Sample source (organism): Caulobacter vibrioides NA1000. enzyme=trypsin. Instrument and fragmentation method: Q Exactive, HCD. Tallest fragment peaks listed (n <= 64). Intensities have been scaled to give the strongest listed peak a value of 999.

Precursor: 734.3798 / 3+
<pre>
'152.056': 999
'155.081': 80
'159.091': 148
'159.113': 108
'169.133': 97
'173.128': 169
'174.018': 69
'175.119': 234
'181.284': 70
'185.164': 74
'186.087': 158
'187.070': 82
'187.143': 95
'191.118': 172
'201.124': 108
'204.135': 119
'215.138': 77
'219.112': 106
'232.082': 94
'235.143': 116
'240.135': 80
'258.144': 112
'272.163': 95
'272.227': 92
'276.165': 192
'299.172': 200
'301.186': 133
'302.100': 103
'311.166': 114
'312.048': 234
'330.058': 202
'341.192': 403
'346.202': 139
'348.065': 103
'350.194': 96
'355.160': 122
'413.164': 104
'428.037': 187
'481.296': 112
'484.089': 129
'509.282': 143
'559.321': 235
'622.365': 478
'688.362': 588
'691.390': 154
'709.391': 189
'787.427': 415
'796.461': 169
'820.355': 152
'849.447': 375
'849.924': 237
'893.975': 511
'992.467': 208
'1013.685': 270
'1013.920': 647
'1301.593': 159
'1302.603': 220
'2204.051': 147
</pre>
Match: [+27.9949]-RGVPAISFGSGEDLVEGGVAAGK
Chance of being right: 0.35
Alternative assignments: anything else (0.65)
Measured neutral mass: 2200.118 Da
Peak identities:
204.135: y2
258.144: y3-17
299.172: int GVAA
302.100: int GED
341.192: b3
346.202: y4
509.282: b5
559.321: y7
622.365: b6
688.362: y8
691.390: b7-18
709.391: b7
787.427: y9
1301.593: b13
1302.603: b13 isotope